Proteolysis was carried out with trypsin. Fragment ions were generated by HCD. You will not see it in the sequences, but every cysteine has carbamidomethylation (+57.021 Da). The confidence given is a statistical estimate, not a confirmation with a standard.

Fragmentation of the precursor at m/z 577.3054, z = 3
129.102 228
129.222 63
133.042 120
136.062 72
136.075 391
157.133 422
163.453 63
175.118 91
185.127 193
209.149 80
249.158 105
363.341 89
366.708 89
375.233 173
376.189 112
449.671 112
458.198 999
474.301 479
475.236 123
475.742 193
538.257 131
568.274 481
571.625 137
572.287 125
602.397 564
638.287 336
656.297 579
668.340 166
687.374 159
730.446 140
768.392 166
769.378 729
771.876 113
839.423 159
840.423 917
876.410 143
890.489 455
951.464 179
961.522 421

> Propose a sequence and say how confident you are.
RGEDPTIACQKVISR
How sure: firm, 99%
Could also be: none

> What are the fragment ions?
175.118 -> y1 +R | 375.233 -> y3 +IS | 474.301 -> y4 +V | 602.397 -> y5 +K | 730.446 -> y6 +Q | 890.489 -> y7 +C | 961.522 -> y8 +A | 458.198 -> b4 | 656.297 -> b6 +PT | 769.378 -> b7 +I | 840.423 -> b8 +A | 638.287 -> b6-H2O | 376.189 -> b7-H2O^2+ | 571.625 -> precursor-NH3^3+ | 157.133 -> int. IA-CO | 185.127 -> int. IA | 133.042 -> imm C(cam)

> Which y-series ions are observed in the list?
y1, y3, y4, y5, y6, y7 and y8.

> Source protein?
N(4)-(beta-N-acetylglucosaminyl)-L-asparaginase (AGA, P20933), residues 278 to 292.